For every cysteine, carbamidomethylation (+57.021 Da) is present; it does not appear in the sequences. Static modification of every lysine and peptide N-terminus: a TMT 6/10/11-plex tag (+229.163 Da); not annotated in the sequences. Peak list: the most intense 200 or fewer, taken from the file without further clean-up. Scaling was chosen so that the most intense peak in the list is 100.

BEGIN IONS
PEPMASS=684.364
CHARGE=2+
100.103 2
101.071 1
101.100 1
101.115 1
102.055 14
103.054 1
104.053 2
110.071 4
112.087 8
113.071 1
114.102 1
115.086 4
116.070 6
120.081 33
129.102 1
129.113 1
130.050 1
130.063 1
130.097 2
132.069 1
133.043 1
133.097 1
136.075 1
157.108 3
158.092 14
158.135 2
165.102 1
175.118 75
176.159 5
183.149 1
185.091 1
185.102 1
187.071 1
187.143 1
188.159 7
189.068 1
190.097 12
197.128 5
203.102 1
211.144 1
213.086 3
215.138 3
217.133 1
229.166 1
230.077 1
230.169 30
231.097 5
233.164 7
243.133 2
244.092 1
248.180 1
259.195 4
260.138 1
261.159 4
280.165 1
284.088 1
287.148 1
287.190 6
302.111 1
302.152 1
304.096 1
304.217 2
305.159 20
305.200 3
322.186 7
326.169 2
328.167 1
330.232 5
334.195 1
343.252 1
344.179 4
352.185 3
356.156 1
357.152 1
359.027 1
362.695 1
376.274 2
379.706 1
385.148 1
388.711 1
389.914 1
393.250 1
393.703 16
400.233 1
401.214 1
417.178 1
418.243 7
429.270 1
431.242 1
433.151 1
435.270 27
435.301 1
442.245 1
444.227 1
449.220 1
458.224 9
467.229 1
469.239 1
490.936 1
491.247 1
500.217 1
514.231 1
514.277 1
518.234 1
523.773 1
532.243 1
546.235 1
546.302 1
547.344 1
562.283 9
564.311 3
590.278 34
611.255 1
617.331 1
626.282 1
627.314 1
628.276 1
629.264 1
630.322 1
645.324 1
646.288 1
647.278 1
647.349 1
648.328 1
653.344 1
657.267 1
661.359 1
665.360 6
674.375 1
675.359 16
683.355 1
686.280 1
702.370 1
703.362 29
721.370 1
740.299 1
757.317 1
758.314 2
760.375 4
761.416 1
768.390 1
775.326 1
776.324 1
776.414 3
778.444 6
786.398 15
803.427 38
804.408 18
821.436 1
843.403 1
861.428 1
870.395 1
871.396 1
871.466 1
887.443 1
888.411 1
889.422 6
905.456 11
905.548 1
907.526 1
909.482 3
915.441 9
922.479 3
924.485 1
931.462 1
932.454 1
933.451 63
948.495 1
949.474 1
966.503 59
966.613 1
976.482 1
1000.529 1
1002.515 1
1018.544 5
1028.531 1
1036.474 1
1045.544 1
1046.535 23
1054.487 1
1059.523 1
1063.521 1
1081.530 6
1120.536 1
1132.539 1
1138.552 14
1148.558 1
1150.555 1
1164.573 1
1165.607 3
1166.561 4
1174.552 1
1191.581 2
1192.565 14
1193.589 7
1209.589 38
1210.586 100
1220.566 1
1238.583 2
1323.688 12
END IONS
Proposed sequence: GDGMLTELFR - confident
Molecular formula: C57[13C]4H99N14[15N]O18S
Theoretical neutral mass: 1366.7118 Da
Explained intensity: 60%
Bond coverage: 9 of 9
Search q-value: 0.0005
Order taken from the database: none
Interpreted peaks: immonium E = 102.055, immonium M = 104.053, immonium R-NH3 = 112.087, immonium F = 120.081, immonium R = 129.113, y1-H2O = 157.108, y1-NH3 = 158.092, y1 = 175.118, LT-CO internal = 187.143, GM internal = 189.068, LT-H2O internal = 197.128, TE-CO internal = 203.102, TE-H2O internal = 213.086, LT internal = 215.138, cleaved tag = 230.169, TE internal = 231.097, LF-CO internal = 233.164, EL internal = 243.133, a1 = 259.195, LF internal = 261.159, b1 = 287.190, GML internal = 302.152, DGM internal = 304.096, y2-NH3 = 305.159, y2 = 322.186, LTE-H2O internal = 326.169, LTE internal = 344.179, DGML internal = 417.178, y3-NH3 = 418.243, a3 = 431.242, y3 = 435.270, TELF internal = 491.247, y4-H2O = 546.302, a4 = 562.283, y4 = 564.311, b4 = 590.278, y5-H2O = 647.349, y5-NH3 = 648.328, y5 = 665.360, p-H2O 2+ = 675.359, b5 = 703.362, y6-NH3 = 761.416, a6 = 776.414, y6 = 778.444, b6-H2O = 786.398, b6 = 804.408, a7 = 905.456, y7 = 909.482, b7-H2O = 915.441, b7 = 933.451, y8-H2O = 948.495, y8-NH3 = 949.474, y8 = 966.503, a8 = 1018.544, b8-H2O = 1028.531, b8 = 1046.535, y9-H2O = 1063.521, y9 = 1081.530

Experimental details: Organism(s): Nematostella vectensis. Experimental condition: material: decellularized mesoglea (extracellular matrix). The enzyme used for digestion was trypsin. The instrument was Q Exactive.